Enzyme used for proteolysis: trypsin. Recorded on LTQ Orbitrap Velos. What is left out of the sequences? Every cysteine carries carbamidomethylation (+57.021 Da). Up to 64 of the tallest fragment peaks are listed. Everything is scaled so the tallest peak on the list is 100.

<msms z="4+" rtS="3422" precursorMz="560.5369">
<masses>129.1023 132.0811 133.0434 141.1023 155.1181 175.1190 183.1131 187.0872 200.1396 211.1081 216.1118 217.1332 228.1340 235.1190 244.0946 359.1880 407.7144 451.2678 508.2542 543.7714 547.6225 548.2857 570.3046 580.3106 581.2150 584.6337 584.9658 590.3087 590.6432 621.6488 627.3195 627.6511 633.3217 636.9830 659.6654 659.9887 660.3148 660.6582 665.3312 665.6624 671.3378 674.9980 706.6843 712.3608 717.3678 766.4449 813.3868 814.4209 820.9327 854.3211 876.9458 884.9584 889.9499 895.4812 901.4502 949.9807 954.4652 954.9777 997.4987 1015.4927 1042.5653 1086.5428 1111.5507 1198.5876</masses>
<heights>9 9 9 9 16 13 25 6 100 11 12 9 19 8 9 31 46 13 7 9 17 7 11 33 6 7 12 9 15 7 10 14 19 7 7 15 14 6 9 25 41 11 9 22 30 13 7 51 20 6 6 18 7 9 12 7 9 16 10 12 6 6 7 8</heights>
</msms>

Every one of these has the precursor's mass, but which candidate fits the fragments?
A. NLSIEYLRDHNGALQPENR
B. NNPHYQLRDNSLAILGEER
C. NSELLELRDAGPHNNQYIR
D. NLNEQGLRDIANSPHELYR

NLNEQGLRDIANSPHELYR, listed as D. Matched ions (b and y): 3 for A, 1 for B, 3 for C and 19 for D.

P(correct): 99%
Peak identities:
175.12 → y1
200.14 → a2
211.11 → b2-NH3
228.13 → b2
235.12 → int PH
244.09 → int NE
359.19 → y5²⁺
407.71 → y6²⁺
451.27 → y3
508.25 → y8²⁺
543.77 → y9²⁺
547.62 → y14³⁺
580.31 → y4
590.31 → y15³⁺
590.64 → y15³⁺ isotope
633.32 → y16³⁺
671.34 → y17³⁺
717.37 → y5
814.42 → y6
820.93 → y14²⁺
884.96 → y15²⁺
901.45 → y7
1015.49 → y8
1086.54 → y9